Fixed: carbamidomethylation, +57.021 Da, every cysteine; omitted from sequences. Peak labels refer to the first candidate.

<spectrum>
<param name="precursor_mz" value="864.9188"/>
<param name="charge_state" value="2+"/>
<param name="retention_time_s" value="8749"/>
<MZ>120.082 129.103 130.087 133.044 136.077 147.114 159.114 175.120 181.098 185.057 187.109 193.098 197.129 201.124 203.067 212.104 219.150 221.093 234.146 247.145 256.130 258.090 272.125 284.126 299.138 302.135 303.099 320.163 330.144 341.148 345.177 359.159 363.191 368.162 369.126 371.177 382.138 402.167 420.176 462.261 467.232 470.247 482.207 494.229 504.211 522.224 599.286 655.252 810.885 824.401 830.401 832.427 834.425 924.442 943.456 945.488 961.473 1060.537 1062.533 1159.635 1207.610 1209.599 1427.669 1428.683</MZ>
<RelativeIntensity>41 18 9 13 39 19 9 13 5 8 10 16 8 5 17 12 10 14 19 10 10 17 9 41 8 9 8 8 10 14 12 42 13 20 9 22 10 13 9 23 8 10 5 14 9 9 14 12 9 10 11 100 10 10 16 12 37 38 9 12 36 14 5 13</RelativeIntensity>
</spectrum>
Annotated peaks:
mz,ion
147.114,y_1
234.146,y_2
363.191,y_3
462.261,y_4
832.427,y_7
961.473,y_8
1060.537,y_9
1207.610,y_10
203.067,b_2
302.135,b_3
359.159,b_4
522.224,b_5
129.103,y_1-H2O
130.087,y_1-NH3
345.177,y_3-H2O
943.456,y_8-H2O
185.057,b_2-H2O
284.126,b_3-H2O
341.148,b_4-H2O
504.211,b_5-H2O
494.229,a_5
159.114,int. SV-CO
187.109,int. SV
193.098,int. GY-CO
219.150,int. FV-CO
221.093,int. GY
247.145,int. FV
258.090,int. PC
320.163,int. VGY
368.162,int. GYF
371.177,int. PCI
467.232,int. VGYF
470.247,int. PCIV
599.286,int. PCIVE
120.082,Imm-F
133.044,Imm-C(cam)
136.077,Imm-Y
Peptide call: DSVGYFVEPCIVESK (very high, 99%)
PTMs: only the fixed ones; Elemental formula: C77H117N17O26S; Intensity explained: 75%; Protein: Delta-1-pyrroline-5-carboxylate dehydrogenase, mitochondrial (ALDH4A1, P30038); Position in protein: 423-437; Measured neutral mass: 1727.823 Da; Residues the ladder does not order: D1-S2, P9-I11

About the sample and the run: The origin of the sample is Homo sapiens. Sample conditions: method: Q Exactive, LC-MS/MS. Peptides were fragmented with HCD.